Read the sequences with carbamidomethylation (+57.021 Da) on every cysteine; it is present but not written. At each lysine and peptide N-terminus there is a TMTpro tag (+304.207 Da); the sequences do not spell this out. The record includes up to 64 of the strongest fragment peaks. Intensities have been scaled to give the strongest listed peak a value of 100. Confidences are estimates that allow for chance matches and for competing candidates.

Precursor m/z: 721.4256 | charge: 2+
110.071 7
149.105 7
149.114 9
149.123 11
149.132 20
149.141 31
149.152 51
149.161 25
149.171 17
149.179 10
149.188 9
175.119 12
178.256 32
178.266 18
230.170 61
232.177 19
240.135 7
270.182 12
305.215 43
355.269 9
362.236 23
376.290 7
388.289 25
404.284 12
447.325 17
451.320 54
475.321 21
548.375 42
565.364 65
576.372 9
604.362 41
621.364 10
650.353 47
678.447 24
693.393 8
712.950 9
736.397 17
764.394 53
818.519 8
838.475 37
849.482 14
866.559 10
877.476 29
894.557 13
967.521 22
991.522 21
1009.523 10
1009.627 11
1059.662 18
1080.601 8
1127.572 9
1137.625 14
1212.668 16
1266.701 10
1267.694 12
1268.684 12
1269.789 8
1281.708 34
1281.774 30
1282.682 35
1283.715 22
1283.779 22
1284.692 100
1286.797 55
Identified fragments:
y1 +K 451.32
y2 +N 565.36
y3 +I 678.45
y4 +C 838.48
y5 +E 967.52
y6 +L 1080.60
b1 +G 362.24
b2 +L 475.32
b3 +E 604.36
b4 +C 764.39
b5 +I 877.48
b6 +N 991.52
a2 447.33
a3 576.37
a4 736.40
a5 849.48
intact tag 305.22
Peptide matches: {"GLECINK": "90%"}
Mods: only the fixed ones | Theoretical neutral mass: 1440.8256 Da | Error: +7.7 ppm | Neutral mass: 1440.837 Da | Order taken from the database: none

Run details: The sample material stems from Mus musculus. Experimental condition: material: heart. The peptides come from proteins digested with trypsin. Instrument: Orbitrap Fusion Lumos; fragmentation: HCD.